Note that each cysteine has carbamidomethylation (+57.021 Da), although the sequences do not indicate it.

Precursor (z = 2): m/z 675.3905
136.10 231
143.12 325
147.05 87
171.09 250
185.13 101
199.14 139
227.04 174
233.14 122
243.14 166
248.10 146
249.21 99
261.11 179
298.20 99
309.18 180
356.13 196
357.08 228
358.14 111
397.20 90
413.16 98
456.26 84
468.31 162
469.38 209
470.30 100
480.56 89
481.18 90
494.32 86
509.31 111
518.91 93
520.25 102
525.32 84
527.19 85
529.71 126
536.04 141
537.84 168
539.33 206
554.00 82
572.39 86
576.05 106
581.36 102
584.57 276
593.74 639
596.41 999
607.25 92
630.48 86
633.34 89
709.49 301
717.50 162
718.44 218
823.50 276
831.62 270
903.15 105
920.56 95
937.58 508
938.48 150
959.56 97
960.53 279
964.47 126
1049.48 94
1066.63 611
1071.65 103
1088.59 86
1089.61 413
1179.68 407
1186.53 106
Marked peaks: 596.41 is y6, 1066.63 is y10, 937.58 is y9, 1179.68 is y11, 143.12 is a2, 709.49 is y7, 823.50 is y8, 171.09 is b2, 469.38 is y9²⁺, 539.33 is y5, 468.31 is y4, 938.48 is y9 isotope, 509.31 is b5-H2O, 185.13 is y1, 298.20 is y2, 413.16 is b4, 920.56 is y9-NH3, 397.20 is y3, 527.19 is b5
ID: AVLENNLGAAVLR[Label:13C(6)15N(4)]
ID confidence: secure
PTMs: a heavy SILAC label on R13 | Formula: C52[13C]6H102N14[15N]4O18 | Precursor mass error: -2.8 ppm | Matched intensity: 43% | Source protein: Methionine adenosyltransferase 2 subunit beta (MAT2B, Q9NZL9) | Location: 169-181 | Species: Homo sapiens | Observed mass: 1348.766 Da

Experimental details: The sample under study is from Homo sapiens. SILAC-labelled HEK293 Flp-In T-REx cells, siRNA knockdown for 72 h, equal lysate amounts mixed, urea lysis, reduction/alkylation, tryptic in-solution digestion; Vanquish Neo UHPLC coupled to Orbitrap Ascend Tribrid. Recorded for this sample: strain: HEK293 Flp-In T-REx; material: whole cell lysate; medium: SILAC DMEM high glucose with 10% dialyzed FBS; time: 72 h after siRNA transfection; silac mix: TRABD siRNA versus non-targeting siRNA. Digestion of the proteins employed trypsin. Instrument and fragmentation method: Orbitrap Ascend, HCD. Fragment tolerance: 0.5 m/z.